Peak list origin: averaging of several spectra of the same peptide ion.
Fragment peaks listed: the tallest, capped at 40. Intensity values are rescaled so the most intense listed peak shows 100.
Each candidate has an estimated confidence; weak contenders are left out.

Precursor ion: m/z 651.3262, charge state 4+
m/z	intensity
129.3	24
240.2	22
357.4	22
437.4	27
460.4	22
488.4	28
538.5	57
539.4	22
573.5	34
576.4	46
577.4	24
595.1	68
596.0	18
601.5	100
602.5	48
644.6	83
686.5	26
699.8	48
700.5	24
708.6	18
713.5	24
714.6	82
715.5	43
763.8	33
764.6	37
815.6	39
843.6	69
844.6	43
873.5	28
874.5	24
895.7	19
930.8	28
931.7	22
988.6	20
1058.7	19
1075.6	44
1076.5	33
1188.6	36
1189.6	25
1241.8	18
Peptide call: RLFALLESQQQ[Deamidated]VLSDC[Carbamidomethyl]HGAWSR (0.50) or RLFALLESQQ[Deamidated]QVLSDC[Carbamidomethyl]HGAWSR (0.40) or RLFALLESQ[Deamidated]QQVLSDC[Carbamidomethyl]HGAWSR (0.10)
Identified fragments, assuming the first: 576.4 y5 | 713.5 y6 +H | 357.4 y6 2+ | 873.5 y7 +C[Carbamidomethyl] | 437.4 y7 2+ | 988.6 y8 +D | 1075.6 y9 +S | 538.5 y9 2+ | 1188.6 y10 +L | 595.1 y10 2+ | 644.6 y11 2+ +V | 488.4 b4 | 601.5 b5 +L | 714.6 b6 +L | 843.6 b7 +E | 930.8 b8 +S | 1058.7 b9 +Q | 764.6 b13 2+ | 129.3 a1 | 460.4 a4 | 573.5 a5 | 686.5 a6 | 815.6 a7 | 602.5 b5 isotope | 715.5 b6 isotope | 844.6 b7 isotope | 1076.5 y9 isotope | 1189.6 y10 isotope

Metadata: Taxon: Zea mays. Dissociation method: HCD. The fragment scans are low resolution (about ±0.5 m/z).